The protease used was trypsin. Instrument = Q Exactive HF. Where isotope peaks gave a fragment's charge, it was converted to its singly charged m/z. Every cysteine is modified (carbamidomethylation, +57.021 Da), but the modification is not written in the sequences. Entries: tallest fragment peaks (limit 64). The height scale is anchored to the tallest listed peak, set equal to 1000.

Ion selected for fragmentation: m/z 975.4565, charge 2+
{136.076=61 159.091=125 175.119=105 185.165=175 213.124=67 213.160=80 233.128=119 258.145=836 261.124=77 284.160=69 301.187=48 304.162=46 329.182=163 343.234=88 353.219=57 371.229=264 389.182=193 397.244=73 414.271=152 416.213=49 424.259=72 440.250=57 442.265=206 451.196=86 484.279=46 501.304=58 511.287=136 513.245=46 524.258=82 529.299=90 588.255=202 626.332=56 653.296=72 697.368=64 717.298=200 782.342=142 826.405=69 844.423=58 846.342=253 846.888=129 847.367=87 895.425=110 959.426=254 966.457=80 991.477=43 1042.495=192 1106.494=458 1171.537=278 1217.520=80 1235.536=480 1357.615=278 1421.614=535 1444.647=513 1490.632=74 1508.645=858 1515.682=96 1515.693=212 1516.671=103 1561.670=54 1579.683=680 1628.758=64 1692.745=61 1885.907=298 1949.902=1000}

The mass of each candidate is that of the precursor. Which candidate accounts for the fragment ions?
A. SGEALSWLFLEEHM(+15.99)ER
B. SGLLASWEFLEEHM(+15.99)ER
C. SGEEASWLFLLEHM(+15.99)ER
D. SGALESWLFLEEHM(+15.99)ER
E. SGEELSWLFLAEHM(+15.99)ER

B

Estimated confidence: 0.99
Peak annotations:
  175.119 y1 +R
  304.162 y2 +E
  451.196 y3 +M(+15.99)
  588.255 y4 +H
  717.298 y5 +E
  846.342 y6 +E
  959.426 y7 +L
  1106.494 y8 +F
  1235.536 y9 +E
  1421.614 y10 +W
  1508.645 y11 +S
  1579.683 y12 +A
  846.888 y13^2 +L
  258.145 b3 +SGL
  371.229 b4 +L
  442.265 b5 +A
  529.299 b6 +S
  844.423 b8 +WE
  524.258 y4-CH4SO
  653.296 y5-CH4SO
  782.342 y6-CH4SO
  895.425 y7-CH4SO
  1042.495 y8-CH4SO
  1171.537 y9-CH4SO
  1217.520 y9-H2O
  1357.615 y10-CH4SO
  1444.647 y11-CH4SO
  1490.632 y11-H2O
  1515.682 y12-CH4SO
  1561.670 y12-H2O
  353.219 b4-H2O
  424.259 b5-H2O
  511.287 b6-H2O
  697.368 b7-H2O
  826.405 b8-H2O
  343.234 a4
  414.271 a5
  501.304 a6
  966.457 parent-H2O^2
  1949.902 parent
  159.091 imm(W)